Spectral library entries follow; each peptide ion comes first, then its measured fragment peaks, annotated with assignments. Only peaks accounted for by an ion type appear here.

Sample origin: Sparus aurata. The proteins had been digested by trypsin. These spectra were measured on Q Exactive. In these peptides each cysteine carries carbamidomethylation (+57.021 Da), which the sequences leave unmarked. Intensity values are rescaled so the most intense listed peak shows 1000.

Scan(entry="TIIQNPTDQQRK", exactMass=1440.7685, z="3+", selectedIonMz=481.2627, x=[101.0713, 112.0870, 129.1022, 130.0862, 147.1126, 187.1439, 197.1280, 215.1387, 356.1925, 379.1993, 436.7322, 485.2401, 493.7524, 548.7773, 549.2697, 557.7861, 559.3300, 614.3249, 674.3577, 854.4409, 872.4569, 969.4699, 986.4987], RelativeIntensity=[194, 55, 352, 125, 131, 1000, 45, 159, 50, 21, 174, 54, 74, 32, 92, 20, 109, 68, 60, 22, 314, 35, 184], ann=["Imm-Q", "Imm-R-NH3", "y1-H2O", "y1-NH3", "y1", "a2", "b2-H2O", "b2", "internal IQN", "y6-H2O^2+", "y7^2+", "y8-NH3^2+", "y8^2+", "y9-H2O^2+", "y9-NH3^2+", "y9^2+", "y4", "y10^2+", "y5", "y7-H2O", "y7", "y8-NH3", "y8"])
Confidence in the match: almost certain, 99%

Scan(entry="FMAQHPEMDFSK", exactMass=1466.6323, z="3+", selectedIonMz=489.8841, x=[102.0549, 104.0528, 110.0711, 120.0804, 129.1017, 130.0857, 147.1120, 216.1329, 234.1434, 251.1199, 337.1611, 381.2110, 468.2015, 473.1681, 495.7184, 627.2754, 853.3712], RelativeIntensity=[101, 70, 252, 1000, 280, 150, 252, 20, 39, 103, 53, 41, 21, 24, 43, 27, 152], ann=["Imm-E", "Imm-M", "Imm-H", "Imm-F", "y1-H2O", "y1-NH3", "y1", "y2-H2O", "y2", "a2", "internal AQH", "y3", "internal MAQH", "internal PEMD", "y8^2+", "y5", "y7"])
Confidence in the match: almost certain, 99%